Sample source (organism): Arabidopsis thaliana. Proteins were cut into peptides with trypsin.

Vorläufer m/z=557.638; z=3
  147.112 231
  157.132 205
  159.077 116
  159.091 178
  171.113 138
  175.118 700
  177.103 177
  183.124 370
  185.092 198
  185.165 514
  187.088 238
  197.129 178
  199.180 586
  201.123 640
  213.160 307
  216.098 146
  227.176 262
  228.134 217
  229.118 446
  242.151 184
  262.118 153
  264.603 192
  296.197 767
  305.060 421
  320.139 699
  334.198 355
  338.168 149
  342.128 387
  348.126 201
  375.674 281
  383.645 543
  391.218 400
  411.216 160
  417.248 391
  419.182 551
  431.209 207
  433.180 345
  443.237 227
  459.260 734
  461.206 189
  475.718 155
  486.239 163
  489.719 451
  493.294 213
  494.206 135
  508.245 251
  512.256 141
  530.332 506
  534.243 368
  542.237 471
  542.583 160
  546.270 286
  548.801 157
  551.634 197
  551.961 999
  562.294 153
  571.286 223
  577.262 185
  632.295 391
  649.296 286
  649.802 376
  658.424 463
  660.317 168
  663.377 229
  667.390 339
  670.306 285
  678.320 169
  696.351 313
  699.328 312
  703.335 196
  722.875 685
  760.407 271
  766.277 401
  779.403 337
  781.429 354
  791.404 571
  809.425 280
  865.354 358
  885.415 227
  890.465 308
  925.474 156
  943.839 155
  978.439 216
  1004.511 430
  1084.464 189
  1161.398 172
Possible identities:
* SRFE(cam)TLVNHLIER, probability 0.45
* (cam)-SRFETLVNHLIER, probability 0.10
The doubt is over which residue is modified.
Measured neutral mass: 1669.892 Da
Explained peaks, taking the likeliest candidate: prec-NH3+++ 551.96, y1 175.12, b6 791.40, y4 530.33, b8 1004.51, y6++ 391.22, y3 417.25, y5++ 334.20, y6 781.43, y5 667.39, b7 890.47, b9++ 571.29, prec-H2O+++ 551.63, b4 577.26, b5 678.32, b5-H2O 660.32